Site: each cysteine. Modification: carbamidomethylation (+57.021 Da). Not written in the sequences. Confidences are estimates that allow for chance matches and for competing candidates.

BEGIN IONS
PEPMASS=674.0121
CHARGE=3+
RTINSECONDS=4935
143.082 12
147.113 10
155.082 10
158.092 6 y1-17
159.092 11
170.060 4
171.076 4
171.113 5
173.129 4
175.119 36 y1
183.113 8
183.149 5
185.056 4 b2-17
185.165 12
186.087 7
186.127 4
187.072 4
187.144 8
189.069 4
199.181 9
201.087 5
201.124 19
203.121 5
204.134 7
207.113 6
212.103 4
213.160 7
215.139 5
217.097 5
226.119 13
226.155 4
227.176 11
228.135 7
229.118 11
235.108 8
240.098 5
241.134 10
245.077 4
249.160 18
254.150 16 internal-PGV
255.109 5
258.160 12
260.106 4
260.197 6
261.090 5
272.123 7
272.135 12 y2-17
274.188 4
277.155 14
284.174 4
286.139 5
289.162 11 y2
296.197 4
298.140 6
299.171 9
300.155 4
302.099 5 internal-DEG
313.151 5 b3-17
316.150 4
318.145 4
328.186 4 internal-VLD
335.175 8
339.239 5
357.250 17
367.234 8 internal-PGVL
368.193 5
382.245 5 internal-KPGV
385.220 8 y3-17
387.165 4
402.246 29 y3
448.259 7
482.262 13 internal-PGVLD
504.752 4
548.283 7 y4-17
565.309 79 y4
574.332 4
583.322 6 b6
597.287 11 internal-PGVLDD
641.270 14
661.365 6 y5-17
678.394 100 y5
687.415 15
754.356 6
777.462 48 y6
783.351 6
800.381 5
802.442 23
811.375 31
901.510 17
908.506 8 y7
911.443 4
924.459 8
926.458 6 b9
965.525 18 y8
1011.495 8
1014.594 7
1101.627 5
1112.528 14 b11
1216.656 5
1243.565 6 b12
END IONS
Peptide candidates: {"SNKPGVLDDEGMVLYLNR": "leaning, 70%", "SNKPGVIDDEGMVLYLNR": "doubtful, 30%"}
I/L variants: identical fragment masses.
Precursor neutral mass: 2019.014 Da
Another precursor seems to contribute: FSTSIGLGMYDR, 2+, precursor 673.82. Ions: 235.108 b2, 641.270 y5, 754.356 y6, 811.375 y7, 924.459 y8, 1011.495 y9

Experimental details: The sample was obtained from Staphylococcus aureus. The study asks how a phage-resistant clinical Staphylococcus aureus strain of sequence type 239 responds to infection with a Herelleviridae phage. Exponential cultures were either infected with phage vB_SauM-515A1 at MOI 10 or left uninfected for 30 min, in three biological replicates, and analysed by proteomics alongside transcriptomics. Sample conditions: strain: SA191REV (sequence type 239); material: cells; medium: LB. The proteins had been digested by trypsin. Recorded on Q Exactive HF.